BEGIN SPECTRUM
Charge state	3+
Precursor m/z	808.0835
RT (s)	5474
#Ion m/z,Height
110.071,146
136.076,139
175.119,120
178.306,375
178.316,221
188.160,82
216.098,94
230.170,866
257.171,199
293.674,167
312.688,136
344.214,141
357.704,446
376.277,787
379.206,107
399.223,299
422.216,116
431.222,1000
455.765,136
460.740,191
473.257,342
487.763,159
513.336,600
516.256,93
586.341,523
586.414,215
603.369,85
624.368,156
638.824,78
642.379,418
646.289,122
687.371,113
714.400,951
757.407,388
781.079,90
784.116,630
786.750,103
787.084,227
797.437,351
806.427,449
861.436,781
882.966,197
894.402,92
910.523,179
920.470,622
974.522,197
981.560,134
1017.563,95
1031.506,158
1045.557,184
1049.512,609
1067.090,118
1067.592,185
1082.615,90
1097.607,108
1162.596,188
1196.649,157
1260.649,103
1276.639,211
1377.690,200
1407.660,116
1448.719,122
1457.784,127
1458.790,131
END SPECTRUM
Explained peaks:
- imm. H, 110.071
- imm. Y, 136.076
- int. TN, 216.098
- intact tag, 230.170
- y2^2+, 257.171
- y3-H2O^2+, 312.688
- y1, 376.277
- y4^2+, 379.206
- y5^2+, 460.740
- b3, 473.257
- y2, 513.336
- y6-H2O^2+, 516.256
- b4, 586.341
- y3-H2O, 624.368
- y8^2+, 638.824
- y3, 642.379
- b5, 714.400
- y4, 757.407
- parent-CH4SO^3+, 786.750
- parent-CH4SO^3+ iso1, 787.084
- b6-CH4SO, 797.437
- b6, 861.436
- b7-CH4SO, 910.523
- y5, 920.470
- b7, 974.522
- b8-CH4SO, 981.560
- a8, 1017.563
- y6-H2O, 1031.506
- b8, 1045.557
- y6, 1049.512
- y7, 1162.596
- b10-CH4SO, 1196.649
- b10, 1260.649
- y8, 1276.639
- y9, 1377.690
- y10, 1448.719
Rank 1: (tmt)-DGALQM(ox)LATNIEYDEHK(tmt) (confidence 0.99)
Modified residues: a TMT 6/10/11-plex tag on the N-terminus, oxidation on M6 and a TMT 6/10/11-plex tag on K17
Chemical formula: C99[13C]8H170N24[15N]2O35S
Precursor error: +1.4 ppm
Intensity explained: 64%
Backbone bonds with an ion: 14 of 16
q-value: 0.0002
Order taken from the database: D1-A3

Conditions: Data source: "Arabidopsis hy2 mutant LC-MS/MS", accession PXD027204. Derived from Arabidopsis thaliana. The proteins had been digested by trypsin. Instrument used: Orbitrap Fusion Lumos. Fragmentation used: HCD.